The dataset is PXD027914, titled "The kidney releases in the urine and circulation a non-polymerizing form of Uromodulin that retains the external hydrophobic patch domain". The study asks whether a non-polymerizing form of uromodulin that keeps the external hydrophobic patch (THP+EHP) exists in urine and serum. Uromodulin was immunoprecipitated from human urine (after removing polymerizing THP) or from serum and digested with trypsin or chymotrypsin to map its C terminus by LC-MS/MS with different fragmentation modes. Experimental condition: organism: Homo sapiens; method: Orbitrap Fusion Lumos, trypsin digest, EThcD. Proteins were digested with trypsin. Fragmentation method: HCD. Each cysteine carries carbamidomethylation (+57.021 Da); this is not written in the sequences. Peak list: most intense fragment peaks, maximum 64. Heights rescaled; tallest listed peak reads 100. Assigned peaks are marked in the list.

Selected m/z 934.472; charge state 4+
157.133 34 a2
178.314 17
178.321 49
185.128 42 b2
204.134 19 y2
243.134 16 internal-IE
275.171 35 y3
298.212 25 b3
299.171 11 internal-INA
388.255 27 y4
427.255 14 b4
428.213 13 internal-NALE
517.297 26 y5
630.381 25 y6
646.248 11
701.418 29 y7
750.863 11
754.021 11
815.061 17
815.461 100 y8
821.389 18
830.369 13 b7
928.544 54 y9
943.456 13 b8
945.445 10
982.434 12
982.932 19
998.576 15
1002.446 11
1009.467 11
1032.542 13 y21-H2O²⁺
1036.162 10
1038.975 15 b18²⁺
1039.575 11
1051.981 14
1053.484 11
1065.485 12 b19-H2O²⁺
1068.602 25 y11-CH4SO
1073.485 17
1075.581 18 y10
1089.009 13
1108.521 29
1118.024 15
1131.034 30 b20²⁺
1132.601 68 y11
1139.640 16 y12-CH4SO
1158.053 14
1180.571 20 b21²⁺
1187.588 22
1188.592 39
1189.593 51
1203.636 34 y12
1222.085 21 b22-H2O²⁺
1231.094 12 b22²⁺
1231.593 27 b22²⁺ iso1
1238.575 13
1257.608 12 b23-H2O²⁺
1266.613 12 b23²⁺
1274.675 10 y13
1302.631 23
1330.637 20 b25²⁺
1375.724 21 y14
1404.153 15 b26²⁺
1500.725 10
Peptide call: ALIEQCDIPVFHDDQHGTAIVTAAGM(+15.99)INALEIAGK
ID confidence: tentative
Alternatives: ALIEQCDIPVFHDDQHGTAIVTAAGM(+15.99)LNALELAGK (tentative)
Neutral mass: 3733.859 Da